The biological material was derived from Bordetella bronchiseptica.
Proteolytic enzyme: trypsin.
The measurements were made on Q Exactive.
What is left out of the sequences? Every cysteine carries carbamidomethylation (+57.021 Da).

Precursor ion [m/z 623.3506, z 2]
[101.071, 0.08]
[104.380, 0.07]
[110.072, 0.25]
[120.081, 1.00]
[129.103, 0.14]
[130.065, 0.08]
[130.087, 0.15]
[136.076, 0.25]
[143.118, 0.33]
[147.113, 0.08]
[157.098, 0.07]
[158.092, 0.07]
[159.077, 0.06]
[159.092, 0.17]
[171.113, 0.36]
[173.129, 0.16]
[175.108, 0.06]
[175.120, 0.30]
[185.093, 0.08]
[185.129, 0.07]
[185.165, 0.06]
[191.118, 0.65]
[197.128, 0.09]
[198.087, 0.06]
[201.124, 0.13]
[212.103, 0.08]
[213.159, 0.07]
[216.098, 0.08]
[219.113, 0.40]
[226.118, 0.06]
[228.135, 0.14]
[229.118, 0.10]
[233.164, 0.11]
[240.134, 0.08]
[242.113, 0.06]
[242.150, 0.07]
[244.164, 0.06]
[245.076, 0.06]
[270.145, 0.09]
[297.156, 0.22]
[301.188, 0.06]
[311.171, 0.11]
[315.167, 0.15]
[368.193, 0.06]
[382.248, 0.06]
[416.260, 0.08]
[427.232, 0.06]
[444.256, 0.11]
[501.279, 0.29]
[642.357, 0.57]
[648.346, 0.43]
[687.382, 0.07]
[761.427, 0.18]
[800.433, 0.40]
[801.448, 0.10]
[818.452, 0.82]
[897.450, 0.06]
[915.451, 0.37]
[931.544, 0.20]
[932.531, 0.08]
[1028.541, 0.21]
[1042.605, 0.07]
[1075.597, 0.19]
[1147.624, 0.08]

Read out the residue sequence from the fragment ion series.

A neutral mass of 1244.687 Da follows from the precursor at m/z 623.3506 with charge 2+.

y series, read from the C-terminus, starting from water plus a proton (19.018):
y1 175.120: +156.102 = R
y 444.256: +269.136 = an unresolved gap
y 501.279: +57.023 = G
y 648.346: +147.067 = F
y 761.427: +113.081 = L/I
y 818.452: +57.025 = G
y 931.544: +113.092 = L/I
y 1075.597: +144.053 = possibly G + S (order not shown)
MH+ exceeds the last y ion by 170.10, corresponding to possibly A + V, or G + L/I (order not shown)

b series | from N-terminus | start H+ (1.007):
b2 171.113: +170.106 = possibly A + V, or G + L/I (order not shown)
b3 228.135: +57.022 = G
b4 315.167: +87.032 = S

From these steps alone: [gap 170.106]GSLGLFG[gap 269.136]R. Any L could be I.

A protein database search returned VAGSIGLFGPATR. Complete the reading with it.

170.106: VA, 170.106 by calculation
269.136: PAT, 269.138 by calculation
Total: 1244.688 Da calculated, 1244.687 Da from the precursor.

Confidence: 0.99
Fragment annotation: 175.120 = y1, 444.256 = y4, 501.279 = y5, 648.346 = y6, 761.427 = y7, 818.452 = y8, 931.544 = y9, 1075.597 = y11, 171.113 = b2, 228.135 = b3, 315.167 = b4, 158.092 = y1-17, 427.232 = y4-17, 800.433 = y8-18, 297.156 = b4-18, 143.118 = a2, 173.129 = internal SI-28, 198.087 = internal AGS-18, 201.124 = internal SI, 216.098 = internal AGS, 226.118 = internal GPA, 270.145 = internal PAT, 120.081 = immonium F